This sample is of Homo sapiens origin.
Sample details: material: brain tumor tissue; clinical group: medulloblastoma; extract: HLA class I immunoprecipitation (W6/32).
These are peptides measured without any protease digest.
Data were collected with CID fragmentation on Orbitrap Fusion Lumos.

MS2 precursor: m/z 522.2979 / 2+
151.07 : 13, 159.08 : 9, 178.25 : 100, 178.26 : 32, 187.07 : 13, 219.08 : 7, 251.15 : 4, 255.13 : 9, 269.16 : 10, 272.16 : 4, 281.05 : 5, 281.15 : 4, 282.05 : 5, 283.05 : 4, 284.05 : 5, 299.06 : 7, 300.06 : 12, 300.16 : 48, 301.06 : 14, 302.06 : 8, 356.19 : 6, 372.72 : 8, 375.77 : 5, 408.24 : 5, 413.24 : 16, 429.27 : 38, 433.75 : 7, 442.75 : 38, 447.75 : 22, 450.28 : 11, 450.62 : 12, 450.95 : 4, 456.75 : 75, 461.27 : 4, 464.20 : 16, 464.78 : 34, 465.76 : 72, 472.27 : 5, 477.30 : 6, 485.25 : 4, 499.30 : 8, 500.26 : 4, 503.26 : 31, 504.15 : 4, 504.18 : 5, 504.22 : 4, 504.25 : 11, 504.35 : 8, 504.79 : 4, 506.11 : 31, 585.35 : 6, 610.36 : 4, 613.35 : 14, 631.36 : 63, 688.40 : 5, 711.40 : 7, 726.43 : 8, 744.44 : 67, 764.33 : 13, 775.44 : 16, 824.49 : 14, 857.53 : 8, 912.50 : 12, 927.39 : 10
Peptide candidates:
1) DALLKFSHI: 99%
Elemental formula: C49H78N12O13
Calculated monoisotopic mass: 1042.5811 Da
Intensity explained: 49%
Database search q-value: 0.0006
Taxon: Homo sapiens
Observed mass: 1042.581 Da
Fragment assignments: 159.08 is a2; 187.07 is b2; 251.15 is y2-H2O; 269.16 is y2; 272.16 is a3; 300.16 is b3; 356.19 is y3; 372.72 is y6 2+; 413.24 is b4; 429.27 is y7 2+; 447.75 is b8-H2O 2+; 456.75 is b8 2+; 464.78 is y8 2+; 485.25 is y4-H2O; 500.26 is int KFSH; 503.26 is y4; 613.35 is y5-H2O; 631.36 is y5; 688.40 is b6; 726.43 is y6-H2O; 744.44 is y6; 775.44 is b7; 857.53 is y7; 912.50 is b8